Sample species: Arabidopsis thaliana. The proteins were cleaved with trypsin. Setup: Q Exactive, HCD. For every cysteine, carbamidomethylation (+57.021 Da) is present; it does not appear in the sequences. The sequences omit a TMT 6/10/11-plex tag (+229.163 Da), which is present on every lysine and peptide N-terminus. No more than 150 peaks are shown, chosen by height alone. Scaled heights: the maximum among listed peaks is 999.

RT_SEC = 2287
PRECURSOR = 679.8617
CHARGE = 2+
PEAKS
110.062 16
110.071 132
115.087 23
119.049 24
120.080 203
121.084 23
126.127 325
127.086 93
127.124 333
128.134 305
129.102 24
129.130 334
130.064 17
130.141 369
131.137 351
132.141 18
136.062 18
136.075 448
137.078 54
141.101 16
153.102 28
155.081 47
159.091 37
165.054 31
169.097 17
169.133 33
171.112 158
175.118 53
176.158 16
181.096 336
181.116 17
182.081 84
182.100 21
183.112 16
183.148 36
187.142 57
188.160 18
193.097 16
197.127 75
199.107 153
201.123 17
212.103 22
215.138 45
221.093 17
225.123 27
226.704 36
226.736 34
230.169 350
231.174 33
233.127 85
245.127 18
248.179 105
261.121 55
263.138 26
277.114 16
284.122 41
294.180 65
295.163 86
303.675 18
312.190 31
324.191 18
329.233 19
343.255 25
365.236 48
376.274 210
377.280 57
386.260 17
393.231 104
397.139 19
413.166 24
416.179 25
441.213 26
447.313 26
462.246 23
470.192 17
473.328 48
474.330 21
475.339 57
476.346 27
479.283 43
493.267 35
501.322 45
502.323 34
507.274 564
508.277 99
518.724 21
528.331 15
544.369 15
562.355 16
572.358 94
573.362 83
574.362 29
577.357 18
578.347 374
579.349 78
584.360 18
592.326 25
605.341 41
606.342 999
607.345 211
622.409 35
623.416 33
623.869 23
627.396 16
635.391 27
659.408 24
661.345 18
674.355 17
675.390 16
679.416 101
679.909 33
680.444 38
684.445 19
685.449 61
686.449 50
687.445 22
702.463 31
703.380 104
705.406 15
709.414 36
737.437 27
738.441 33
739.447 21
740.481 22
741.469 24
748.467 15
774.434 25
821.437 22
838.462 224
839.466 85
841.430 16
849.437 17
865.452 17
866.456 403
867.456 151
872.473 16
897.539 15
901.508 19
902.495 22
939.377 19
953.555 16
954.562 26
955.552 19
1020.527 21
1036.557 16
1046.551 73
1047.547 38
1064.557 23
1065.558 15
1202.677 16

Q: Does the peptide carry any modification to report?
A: The answer is no.

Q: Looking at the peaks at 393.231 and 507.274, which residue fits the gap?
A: The spacing of 114.043 matches asparagine (N), whose residue mass is 114.043.

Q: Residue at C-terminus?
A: Tyrosine, symbol Y.

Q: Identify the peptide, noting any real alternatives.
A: YNVPYPTLY
Estimated confidence: almost certain

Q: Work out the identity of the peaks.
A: tag reporter at 126.13, tag reporter at 127.12, tag reporter at 128.13, tag reporter at 129.13, tag reporter at 130.14, tag reporter at 131.14, tag reporter isotope at 132.14, imm. Y at 136.08, imm. Y isotope at 137.08, int. VP-CO at 169.13, int. PT-CO at 171.11, int. PT-H2O at 181.10, y1 at 182.08, int. PT-H2O isotope at 182.10, int. TL-CO at 187.14, int. VP at 197.13, int. PT at 199.11, int. TL at 215.14, tag ion at 230.17, tag ion isotope at 231.17, int. PY-CO at 233.13, int. PY at 261.12, int. PTL-H2O at 294.18, y2 at 295.16, int. PTL at 312.19, a1 at 365.24, b1 at 393.23, a2 at 479.28, y4 at 493.27, b2 at 507.27, b2 isotope at 508.28, a3 at 578.35, a3 isotope at 579.35, b3 at 606.34, b3 isotope at 607.35, a5 at 838.46, a5 isotope at 839.47, b5-NH3 at 849.44, b5 at 866.46, b5 isotope at 867.46, a7 at 1036.56, b7-H2O at 1046.55, b7-H2O isotope at 1047.55, b7 at 1064.56, b7 isotope at 1065.56

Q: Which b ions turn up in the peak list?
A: b1, b2, b3, b5 and b7.